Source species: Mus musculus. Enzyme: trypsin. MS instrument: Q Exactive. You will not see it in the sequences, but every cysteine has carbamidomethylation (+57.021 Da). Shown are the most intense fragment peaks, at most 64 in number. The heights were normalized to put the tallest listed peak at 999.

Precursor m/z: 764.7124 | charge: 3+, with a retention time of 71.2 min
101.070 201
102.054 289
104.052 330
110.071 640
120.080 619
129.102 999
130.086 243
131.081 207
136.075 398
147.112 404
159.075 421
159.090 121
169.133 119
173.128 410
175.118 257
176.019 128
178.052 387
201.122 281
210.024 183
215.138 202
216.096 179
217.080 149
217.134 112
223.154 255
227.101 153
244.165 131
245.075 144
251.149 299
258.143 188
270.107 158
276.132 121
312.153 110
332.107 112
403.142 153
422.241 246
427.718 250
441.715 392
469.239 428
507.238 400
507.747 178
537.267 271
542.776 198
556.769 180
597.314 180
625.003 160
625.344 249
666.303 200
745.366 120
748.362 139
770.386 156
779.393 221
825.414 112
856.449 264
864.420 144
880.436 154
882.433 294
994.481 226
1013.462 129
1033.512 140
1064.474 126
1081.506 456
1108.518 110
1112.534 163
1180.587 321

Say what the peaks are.
101.070 imm(Q) | 102.054 imm(E) | 104.052 imm(M) | 110.071 imm(H) | 120.080 imm(F) | 129.102 y1-H2O | 130.086 y1-NH3 | 131.081 a2 | 147.112 y1 | 159.075 b2 | 215.138 int(TL) | 216.096 int(NT) | 217.080 int(SE) | 245.075 int(ED) | 258.143 y2-NH3 | 270.107 b3-H2O | 276.132 int(FQ) | 332.107 int(SED) | 403.142 b4 | 422.241 y3 | 441.715 b8 2+ | 507.238 b9 2+ | 537.267 y4 | 556.769 b10 2+ | 666.303 y5 | 745.366 b7 | 748.362 b14-H2O 2+ | 779.393 y6 | 864.420 b8-H2O | 880.436 y7 | 882.433 b8 | 994.481 y8 | 1013.462 b9 | 1064.474 y9-NH3 | 1081.506 y9 | 1112.534 b10 | 1180.587 y10

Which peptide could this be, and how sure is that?
ASEDLKTHMVVSNTLEDFQK 0.99

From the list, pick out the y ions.
y1, y3, y4, y5, y6, y7, y8, y9 and y10.

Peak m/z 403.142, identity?
m/z 403.142 is b4: the first 4 residues (ASED), charge 1+.

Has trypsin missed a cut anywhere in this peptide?
1 left uncut: after K6.

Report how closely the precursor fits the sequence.
The deviation from the calculated m/z of 764.7107 is +2.2 ppm.